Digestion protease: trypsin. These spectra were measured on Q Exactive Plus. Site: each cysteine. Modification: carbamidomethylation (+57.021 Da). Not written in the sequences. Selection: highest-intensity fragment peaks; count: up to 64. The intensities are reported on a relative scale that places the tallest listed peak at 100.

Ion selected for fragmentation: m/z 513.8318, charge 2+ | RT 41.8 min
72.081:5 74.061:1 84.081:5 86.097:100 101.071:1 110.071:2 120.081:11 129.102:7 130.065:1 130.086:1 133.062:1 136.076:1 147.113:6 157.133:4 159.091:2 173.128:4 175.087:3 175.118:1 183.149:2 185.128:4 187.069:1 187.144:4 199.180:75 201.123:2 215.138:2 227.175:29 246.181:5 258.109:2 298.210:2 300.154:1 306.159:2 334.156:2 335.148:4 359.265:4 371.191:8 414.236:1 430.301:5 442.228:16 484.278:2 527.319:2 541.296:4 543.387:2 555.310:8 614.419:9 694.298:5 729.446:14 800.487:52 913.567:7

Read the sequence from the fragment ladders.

The precursor ion (m/z 513.8318, charge 2+) has a neutral mass of 1025.649 Da.

For the y series, read from the C-terminus and start from water plus a proton (19.018):
y1 147.113: +128.095 = K
y2 246.181: +99.068 = V
y3 359.265: +113.084 = L/I
y4 430.301: +71.036 = A
y5 543.387: +113.086 = L/I
y6 614.419: +71.032 = A
y7 729.446: +115.027 = D
y8 800.487: +71.041 = A
y9 913.567: +113.080 = L/I
The whole peptide (MH+) lies 113.09 above the last y ion, matching L/I

Reading the b ions from the N-terminus, with a proton (1.007) as the start:
b2 227.175: +226.168 = a gap consistent with L/I + L/I
b3 298.210: +71.035 = A
b ion 484.278: +186.068 = a gap, perhaps W, or A + D, or E + G

The matching peptide is LLADALAIVK; 1025.648 Da is its calculated mass. Caveat: nothing in these steps tells L from I.

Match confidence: high, 99%
Peak annotations: 72.08 Imm-V | 84.08 Imm-K-NH3 | 86.10 Imm-L/I | 129.10 y1-H2O | 130.09 y1-NH3 | 147.11 y1 | 157.13 internal-LA-CO | 185.13 internal-LA | 187.07 internal-AD | 199.18 a2 | 227.18 b2 | 246.18 y2 | 258.11 internal-ADA | 298.21 b3 | 300.15 internal-LAD | 359.27 y3 | 371.19 internal-LADA | 430.30 y4 | 484.28 b5 | 543.39 y5 | 614.42 y6 | 729.45 y7 | 800.49 y8 | 913.57 y9